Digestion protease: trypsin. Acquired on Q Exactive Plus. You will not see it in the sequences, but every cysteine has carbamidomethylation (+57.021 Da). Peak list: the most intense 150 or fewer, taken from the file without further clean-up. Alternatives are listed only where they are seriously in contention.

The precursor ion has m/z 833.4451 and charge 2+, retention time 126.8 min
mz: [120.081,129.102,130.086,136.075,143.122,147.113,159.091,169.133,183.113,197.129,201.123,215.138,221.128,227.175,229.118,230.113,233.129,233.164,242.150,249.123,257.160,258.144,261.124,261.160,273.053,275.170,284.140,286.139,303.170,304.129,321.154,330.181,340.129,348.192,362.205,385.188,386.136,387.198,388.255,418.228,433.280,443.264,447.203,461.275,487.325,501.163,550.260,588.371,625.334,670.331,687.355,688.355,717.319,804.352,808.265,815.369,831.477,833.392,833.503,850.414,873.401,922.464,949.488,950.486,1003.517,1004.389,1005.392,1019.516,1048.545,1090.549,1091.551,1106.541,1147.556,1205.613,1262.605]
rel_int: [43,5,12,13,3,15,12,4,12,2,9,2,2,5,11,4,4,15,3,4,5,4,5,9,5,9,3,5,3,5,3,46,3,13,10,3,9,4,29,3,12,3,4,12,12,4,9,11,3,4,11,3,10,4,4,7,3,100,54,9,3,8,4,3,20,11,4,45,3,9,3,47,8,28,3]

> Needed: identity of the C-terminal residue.
The residue is lysine (K).

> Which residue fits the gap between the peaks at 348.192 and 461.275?
With a residue mass of 113.084, leucine or isoleucine (L/I) matches the gap of 113.083.

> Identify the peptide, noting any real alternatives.
VTFIVSPGSNFVDGVK (prob. 0.99)

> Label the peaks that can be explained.
120.081: immonium F
129.102: y1-H2O
130.086: y1-NH3
147.113: y1
183.113: b2-H2O
201.123: b2
221.128: internal TF-CO
233.164: internal FI-CO
249.123: internal TF
261.160: internal FI
330.181: b3-H2O
348.192: b3
362.205: internal TFI
418.228: y4
433.280: a4
443.264: b4-H2O
461.275: b4
922.464: y9
1019.516: y10
1106.541: y11
1205.613: y12

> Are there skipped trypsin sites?
The peptide contains none.

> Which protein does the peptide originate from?
Secreted acid phosphatase, putative (PBANKA_0819000, A0A509AIN2), residues 57 to 72.